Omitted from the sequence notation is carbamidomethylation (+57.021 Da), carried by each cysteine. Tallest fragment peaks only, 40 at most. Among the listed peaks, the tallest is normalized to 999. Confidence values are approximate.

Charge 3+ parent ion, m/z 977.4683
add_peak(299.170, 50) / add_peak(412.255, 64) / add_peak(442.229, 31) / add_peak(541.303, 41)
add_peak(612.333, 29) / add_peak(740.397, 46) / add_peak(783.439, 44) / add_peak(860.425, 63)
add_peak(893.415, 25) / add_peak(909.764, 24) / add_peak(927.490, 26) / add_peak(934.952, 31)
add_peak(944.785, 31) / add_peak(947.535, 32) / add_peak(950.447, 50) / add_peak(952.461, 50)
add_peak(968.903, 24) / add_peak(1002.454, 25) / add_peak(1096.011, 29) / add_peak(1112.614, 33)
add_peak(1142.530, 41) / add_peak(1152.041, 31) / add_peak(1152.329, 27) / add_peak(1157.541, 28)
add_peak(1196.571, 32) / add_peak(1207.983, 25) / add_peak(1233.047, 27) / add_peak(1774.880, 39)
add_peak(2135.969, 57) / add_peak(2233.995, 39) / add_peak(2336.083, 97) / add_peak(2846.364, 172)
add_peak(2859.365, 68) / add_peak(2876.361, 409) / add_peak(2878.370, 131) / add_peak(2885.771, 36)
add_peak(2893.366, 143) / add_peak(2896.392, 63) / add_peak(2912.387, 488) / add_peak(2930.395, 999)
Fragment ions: {"y7": 783.439, "y17^2": 1096.011, "b3 +VAQ": 299.170, "b4 +L": 412.255, "b5 +E": 541.303, "b6 +A": 612.333, "b7 +Q": 740.397, "b10 +CQE": 1157.541, "prec": 2930.395}
Peptide: VAQLEAQCQEPCK[+162.0528]DTVQIHDITGK, 35%; something else, 65%
Precursor neutral mass: 2929.383 Da

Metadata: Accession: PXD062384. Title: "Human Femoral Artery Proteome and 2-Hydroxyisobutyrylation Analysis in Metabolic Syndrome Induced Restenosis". Taxonomy: Homo sapiens. Digested with trypsin. Source instrument: timsTOF Pro. Multiply charged fragments may be listed at their singly charged m/z, since the data were charge-deconvoluted.